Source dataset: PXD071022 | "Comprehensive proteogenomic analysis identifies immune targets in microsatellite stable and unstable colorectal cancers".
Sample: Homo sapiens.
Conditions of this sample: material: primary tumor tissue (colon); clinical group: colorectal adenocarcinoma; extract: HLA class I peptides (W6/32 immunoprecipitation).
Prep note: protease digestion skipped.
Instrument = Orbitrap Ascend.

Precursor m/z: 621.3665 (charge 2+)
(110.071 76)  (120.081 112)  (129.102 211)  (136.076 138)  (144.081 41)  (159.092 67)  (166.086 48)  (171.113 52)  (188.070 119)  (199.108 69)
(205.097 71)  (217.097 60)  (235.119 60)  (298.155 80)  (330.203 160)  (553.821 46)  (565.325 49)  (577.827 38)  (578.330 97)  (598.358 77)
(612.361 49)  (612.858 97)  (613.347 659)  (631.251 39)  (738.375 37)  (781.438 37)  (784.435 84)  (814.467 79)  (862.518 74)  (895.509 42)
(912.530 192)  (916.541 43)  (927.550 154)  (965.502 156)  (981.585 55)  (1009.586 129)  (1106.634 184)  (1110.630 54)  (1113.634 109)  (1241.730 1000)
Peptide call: KWLEKNLPTL (confidence 0.99)
Modifications: none
Formula: C59H96N14O15
Monoisotopic mass: 1240.7180 Da
Error: +0.4 ppm
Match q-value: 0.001
Source protein: Endoplasmic reticulum aminopeptidase 2 (ERAP2, Q6P179)
Location: 943-952
Taxon: Homo sapiens
Observed mass: 1240.718 Da
Order not fixed by the main ion series: E4-L7
Assigned peaks: 159.092 -> imm(W); 298.155 -> b2-NH3; 330.203 -> y3; 612.361 -> precursor-H2O^2+; 612.858 -> precursor-NH3^2+; 781.438 -> b6-H2O; 814.467 -> y7; 895.509 -> b7-NH3; 912.530 -> b7; 927.550 -> y8; 981.585 -> a8; 1009.586 -> b8; 1110.630 -> b9; 1113.634 -> y9; 1241.730 -> precursor